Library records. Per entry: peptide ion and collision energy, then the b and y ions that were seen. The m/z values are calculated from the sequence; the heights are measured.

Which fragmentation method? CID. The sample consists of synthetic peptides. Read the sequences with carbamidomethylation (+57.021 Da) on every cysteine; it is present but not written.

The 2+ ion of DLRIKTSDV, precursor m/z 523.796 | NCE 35
mz:229.1183 | y:1 | ion:b2
mz:233.1132 | y:3 | ion:y2
mz:313.7029 | y:1 | ion:b5^2+
mz:320.1452 | y:1 | ion:y3
mz:364.2267 | y:1 | ion:b6^2+
mz:385.2194 | y:4 | ion:b3
mz:407.7427 | y:11 | ion:b7^2+
mz:409.7402 | y:2 | ion:y7^2+
mz:421.1929 | y:6 | ion:y4
mz:465.2562 | y:29 | ion:b8^2+
mz:466.2822 | y:100 | ion:y8^2+
mz:498.3035 | y:3 | ion:b4
mz:549.2878 | y:1 | ion:y5
mz:626.3984 | y:10 | ion:b5
mz:662.3719 | y:2 | ion:y6
mz:727.4461 | y:2 | ion:b6
mz:814.4781 | y:1 | ion:b7
mz:818.4730 | y:1 | ion:y7
mz:929.5051 | y:1 | ion:b8

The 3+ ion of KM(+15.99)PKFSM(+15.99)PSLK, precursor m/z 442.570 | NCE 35
mz:147.1128 | y:13 | ion:y1
mz:174.1181 | y:1 | ion:y3^2+
mz:187.0988 | y:3 | ion:b3^2+
mz:222.6445 | y:2 | ion:y4^2+
mz:251.1463 | y:2 | ion:b4^2+
mz:260.1969 | y:6 | ion:y2
mz:276.1376 | y:16 | ion:b2
mz:296.1622 | y:2 | ion:y5^2+
mz:324.6805 | y:7 | ion:b5^2+
mz:339.6782 | y:5 | ion:y6^2+
mz:347.2289 | y:4 | ion:y3
mz:368.1965 | y:2 | ion:b6^2+
mz:373.1904 | y:6 | ion:b3
mz:413.2124 | y:19 | ion:y7^2+
mz:444.2816 | y:3 | ion:y4
mz:477.2599 | y:15 | ion:y8^2+
mz:490.2406 | y:3 | ion:b8^2+
mz:501.2854 | y:10 | ion:b4
mz:525.7863 | y:100 | ion:y9^2+
mz:533.7567 | y:8 | ion:b9^2+
mz:590.2986 | y:64 | ion:b10^2+
mz:591.3171 | y:13 | ion:y5
mz:599.3040 | y:96 | ion:y10^2+
mz:648.3538 | y:2 | ion:b5
mz:678.3491 | y:15 | ion:y6
mz:735.3858 | y:1 | ion:b6
mz:825.4175 | y:13 | ion:y7
mz:882.4212 | y:2 | ion:b7
mz:953.5125 | y:1 | ion:y8
mz:979.4740 | y:1 | ion:b8
mz:1050.5652 | y:1 | ion:y9

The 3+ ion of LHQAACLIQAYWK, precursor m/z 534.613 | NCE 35
mz:167.0997 | y:1 | ion:y2^2+
mz:248.6314 | y:1 | ion:y3^2+
mz:251.1503 | y:2 | ion:b2
mz:261.1452 | y:2 | ion:b5^2+
mz:284.1499 | y:1 | ion:y4^2+
mz:333.1921 | y:12 | ion:y2
mz:341.1605 | y:11 | ion:b6^2+
mz:348.1792 | y:11 | ion:y5^2+
mz:379.2088 | y:2 | ion:b3
mz:397.7025 | y:37 | ion:b7^2+
mz:404.7213 | y:23 | ion:y6^2+
mz:450.2459 | y:3 | ion:b4
mz:454.2446 | y:100 | ion:b8^2+
mz:461.2633 | y:12 | ion:y7^2+
mz:496.2554 | y:17 | ion:y3
mz:518.2739 | y:34 | ion:b9^2+
mz:521.2831 | y:10 | ion:b5
mz:541.2786 | y:2 | ion:y8^2+
mz:553.7924 | y:25 | ion:b10^2+
mz:567.2925 | y:18 | ion:y4
mz:576.7972 | y:2 | ion:y9^2+
mz:612.3157 | y:3 | ion:y10^2+
mz:635.3240 | y:20 | ion:b11^2+
mz:676.3450 | y:2 | ion:y11^2+
mz:681.3137 | y:9 | ion:b6
mz:695.3511 | y:70 | ion:y5
mz:728.3637 | y:30 | ion:b12^2+
mz:794.3978 | y:20 | ion:b7
mz:808.4352 | y:25 | ion:y6
mz:907.4818 | y:6 | ion:b8
mz:921.5193 | y:8 | ion:y7
mz:1081.5499 | y:1 | ion:y8

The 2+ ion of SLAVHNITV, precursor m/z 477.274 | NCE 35
mz:201.1234 | y:15 | ion:b2
mz:219.1339 | y:39 | ion:y2
mz:272.1605 | y:4 | ion:b3
mz:311.6690 | y:1 | ion:b6^2+
mz:332.2180 | y:1 | ion:y3
mz:341.6978 | y:1 | ion:y6^2+
mz:368.2110 | y:5 | ion:b7^2+
mz:371.2289 | y:2 | ion:b4
mz:377.2163 | y:7 | ion:y7^2+
mz:418.7349 | y:100 | ion:b8^2+
mz:433.7584 | y:1 | ion:y8^2+
mz:446.2609 | y:2 | ion:y4
mz:508.2878 | y:3 | ion:b5
mz:583.3198 | y:5 | ion:y5
mz:622.3307 | y:2 | ion:b6
mz:682.3882 | y:7 | ion:y6
mz:735.4148 | y:71 | ion:b7
mz:753.4254 | y:35 | ion:y7
mz:836.4625 | y:49 | ion:b8
mz:866.5094 | y:1 | ion:y8

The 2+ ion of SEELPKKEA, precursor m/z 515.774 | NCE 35
mz:217.0819 | y:42 | ion:b2
mz:219.0975 | y:2 | ion:y2
mz:238.1474 | y:1 | ion:y4^2+
mz:286.6738 | y:2 | ion:y5^2+
mz:343.2158 | y:3 | ion:y6^2+
mz:346.1245 | y:50 | ion:b3
mz:347.1925 | y:17 | ion:y3
mz:406.7292 | y:2 | ion:b7^2+
mz:407.7371 | y:43 | ion:y7^2+
mz:459.2086 | y:13 | ion:b4
mz:471.2505 | y:32 | ion:b8^2+
mz:472.2584 | y:15 | ion:y8^2+
mz:475.2875 | y:5 | ion:y4
mz:556.2613 | y:2 | ion:b5
mz:572.3402 | y:100 | ion:y5
mz:684.3563 | y:2 | ion:b6
mz:685.4243 | y:31 | ion:y6
mz:812.4512 | y:14 | ion:b7
mz:814.4669 | y:30 | ion:y7
mz:941.4938 | y:1 | ion:b8
mz:943.5095 | y:1 | ion:y8

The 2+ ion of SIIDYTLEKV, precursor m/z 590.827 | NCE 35
mz:201.1234 | y:27 | ion:b2
mz:246.1812 | y:19 | ion:y2
mz:295.1814 | y:1 | ion:y5^2+
mz:314.2074 | y:12 | ion:b3
mz:375.2238 | y:9 | ion:y3
mz:376.7131 | y:1 | ion:y6^2+
mz:429.2344 | y:12 | ion:b4
mz:434.2266 | y:1 | ion:y7^2+
mz:488.3079 | y:10 | ion:y4
mz:490.7686 | y:37 | ion:y8^2+
mz:532.2871 | y:96 | ion:b9^2+
mz:547.3106 | y:2 | ion:y9^2+
mz:592.2977 | y:1 | ion:b5
mz:693.3454 | y:14 | ion:b6
mz:752.4189 | y:19 | ion:y6
mz:806.4294 | y:8 | ion:b7
mz:867.4458 | y:47 | ion:y7
mz:935.4720 | y:55 | ion:b8
mz:980.5299 | y:100 | ion:y8
mz:1063.5670 | y:28 | ion:b9

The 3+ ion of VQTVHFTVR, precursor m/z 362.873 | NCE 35
mz:137.5973 | y:1 | ion:y2^2+
mz:175.1190 | y:1 | ion:y1
mz:188.1212 | y:1 | ion:y3^2+
mz:228.1343 | y:13 | ion:b2
mz:261.6554 | y:2 | ion:y4^2+
mz:274.1874 | y:3 | ion:y2
mz:283.1583 | y:4 | ion:b5^2+
mz:329.1819 | y:2 | ion:b3
mz:330.1848 | y:15 | ion:y5^2+
mz:356.6925 | y:1 | ion:b6^2+
mz:375.2350 | y:3 | ion:y3
mz:379.7190 | y:4 | ion:y6^2+
mz:407.2163 | y:1 | ion:b7^2+
mz:428.2504 | y:1 | ion:b4
mz:430.2429 | y:100 | ion:y7^2+
mz:456.7505 | y:1 | ion:b8^2+
mz:494.2722 | y:14 | ion:y8^2+
mz:522.3035 | y:6 | ion:y4
mz:565.3093 | y:1 | ion:b5
mz:659.3624 | y:1 | ion:y5
mz:712.3777 | y:1 | ion:b6
mz:758.4308 | y:1 | ion:y6
mz:813.4254 | y:1 | ion:b7

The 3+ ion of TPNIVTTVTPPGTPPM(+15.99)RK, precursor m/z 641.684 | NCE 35
mz:199.1077 | y:5 | ion:b2
mz:274.1547 | y:1 | ion:y4^2+
mz:303.2139 | y:1 | ion:y2
mz:313.1506 | y:4 | ion:b3
mz:322.6811 | y:3 | ion:y5^2+
mz:373.2049 | y:3 | ion:y6^2+
mz:426.2347 | y:22 | ion:b4
mz:450.2420 | y:4 | ion:y8^2+
mz:450.2493 | y:4 | ion:y3
mz:498.7684 | y:99 | ion:y9^2+
mz:525.3031 | y:12 | ion:b5
mz:547.3021 | y:2 | ion:y4
mz:549.2922 | y:19 | ion:y10^2+
mz:598.8264 | y:9 | ion:y11^2+
mz:626.3508 | y:15 | ion:b6
mz:644.3549 | y:1 | ion:y5
mz:649.3503 | y:5 | ion:y12^2+
mz:699.8741 | y:50 | ion:y13^2+
mz:727.3985 | y:6 | ion:b7
mz:745.4025 | y:2 | ion:y6
mz:749.4083 | y:100 | ion:y14^2+
mz:802.4240 | y:3 | ion:y7
mz:805.9504 | y:19 | ion:y15^2+
mz:826.4669 | y:5 | ion:b8
mz:862.9718 | y:26 | ion:y16^2+
mz:899.4767 | y:12 | ion:y8
mz:911.4982 | y:6 | ion:y17^2+
mz:927.5146 | y:10 | ion:b9
mz:996.5295 | y:15 | ion:y9
mz:1097.5771 | y:2 | ion:y10
mz:1121.6201 | y:1 | ion:b11
mz:1178.6416 | y:1 | ion:b12
mz:1279.6892 | y:1 | ion:b13

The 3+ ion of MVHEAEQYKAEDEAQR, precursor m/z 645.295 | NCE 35
mz:231.1162 | y:2 | ion:b2
mz:249.1125 | y:2 | ion:b4^2+
mz:252.1323 | y:1 | ion:y4^2+
mz:303.1775 | y:2 | ion:y2
mz:309.6457 | y:1 | ion:y5^2+
mz:368.1751 | y:16 | ion:b3
mz:374.1670 | y:8 | ion:y6^2+
mz:374.2146 | y:8 | ion:y3
mz:409.6856 | y:1 | ion:y7^2+
mz:413.1816 | y:1 | ion:b7^2+
mz:473.7331 | y:9 | ion:y8^2+
mz:494.7133 | y:2 | ion:b8^2+
mz:497.2177 | y:8 | ion:b4
mz:503.2572 | y:29 | ion:y4
mz:555.2647 | y:7 | ion:y9^2+
mz:558.7607 | y:3 | ion:b9^2+
mz:594.2793 | y:9 | ion:b10^2+
mz:618.2842 | y:15 | ion:y5
mz:619.2940 | y:10 | ion:y10^2+
mz:658.8006 | y:3 | ion:b11^2+
mz:683.8153 | y:9 | ion:y11^2+
mz:697.2974 | y:6 | ion:b6
mz:716.3141 | y:22 | ion:b12^2+
mz:719.3339 | y:24 | ion:y12^2+
mz:747.3268 | y:17 | ion:y6
mz:780.8354 | y:3 | ion:b13^2+
mz:783.8552 | y:72 | ion:y13^2+
mz:816.3539 | y:2 | ion:b14^2+
mz:818.3639 | y:39 | ion:y7
mz:825.3560 | y:8 | ion:b7
mz:852.3846 | y:100 | ion:y14^2+
mz:880.3832 | y:2 | ion:b15^2+
mz:901.9188 | y:12 | ion:y15^2+
mz:946.4589 | y:5 | ion:y8
mz:988.4193 | y:15 | ion:b8
mz:1109.5222 | y:2 | ion:y9
mz:1116.5143 | y:3 | ion:b9
mz:1237.5808 | y:1 | ion:y10
mz:1437.6605 | y:1 | ion:y12